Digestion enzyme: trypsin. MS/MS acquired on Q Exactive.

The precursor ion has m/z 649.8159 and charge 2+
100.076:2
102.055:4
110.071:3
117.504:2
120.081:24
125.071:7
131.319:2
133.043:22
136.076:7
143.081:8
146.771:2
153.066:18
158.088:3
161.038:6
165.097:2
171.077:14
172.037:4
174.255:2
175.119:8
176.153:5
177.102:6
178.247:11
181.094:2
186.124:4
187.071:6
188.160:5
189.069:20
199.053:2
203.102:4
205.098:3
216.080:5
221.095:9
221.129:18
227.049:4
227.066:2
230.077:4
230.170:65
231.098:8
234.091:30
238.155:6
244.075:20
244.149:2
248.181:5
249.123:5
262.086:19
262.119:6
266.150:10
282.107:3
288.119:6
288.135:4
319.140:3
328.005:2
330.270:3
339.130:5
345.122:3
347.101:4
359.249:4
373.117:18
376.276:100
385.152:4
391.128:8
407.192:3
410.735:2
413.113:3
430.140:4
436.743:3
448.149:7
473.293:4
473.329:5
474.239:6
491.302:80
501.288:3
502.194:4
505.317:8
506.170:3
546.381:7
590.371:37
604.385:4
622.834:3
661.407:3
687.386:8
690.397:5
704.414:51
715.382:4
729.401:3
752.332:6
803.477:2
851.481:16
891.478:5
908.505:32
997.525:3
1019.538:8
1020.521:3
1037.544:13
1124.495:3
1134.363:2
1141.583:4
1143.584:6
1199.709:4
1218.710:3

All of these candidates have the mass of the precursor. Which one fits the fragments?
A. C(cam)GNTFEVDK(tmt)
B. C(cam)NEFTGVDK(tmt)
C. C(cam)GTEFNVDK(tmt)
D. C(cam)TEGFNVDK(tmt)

C(cam)TEGFNVDK(tmt), option D. Ion types: b and y; matched: 3 for A, 3 for B, 6 for C and 10 for D.

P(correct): 99%
Marked peaks: [(102.055, "immonium E"), (120.081, "immonium F"), (133.043, "a1+"), (177.102, "int. GF-CO"), (187.071, "int. EG"), (203.102, "int. TE-CO"), (205.098, "int. GF"), (230.170, "intact tag"), (231.098, "int. TE"), (234.091, "a2+"), (244.075, "b2-H2O+"), (262.086, "b2+"), (262.119, "int. FN"), (288.119, "int. TEG"), (319.140, "int. GFN"), (359.249, "y1-NH3+"), (373.117, "b3-H2O+"), (376.276, "y1+"), (391.128, "b3+"), (430.140, "b4-H2O+"), (448.149, "b4+"), (473.293, "y2-H2O+"), (491.302, "y2+"), (590.371, "y3+"), (687.386, "y4-NH3+"), (704.414, "y4+"), (851.481, "y5+"), (891.478, "y6-NH3+"), (908.505, "y6+"), (1019.538, "y7-H2O+"), (1020.521, "y7-NH3+"), (1037.544, "y7+")]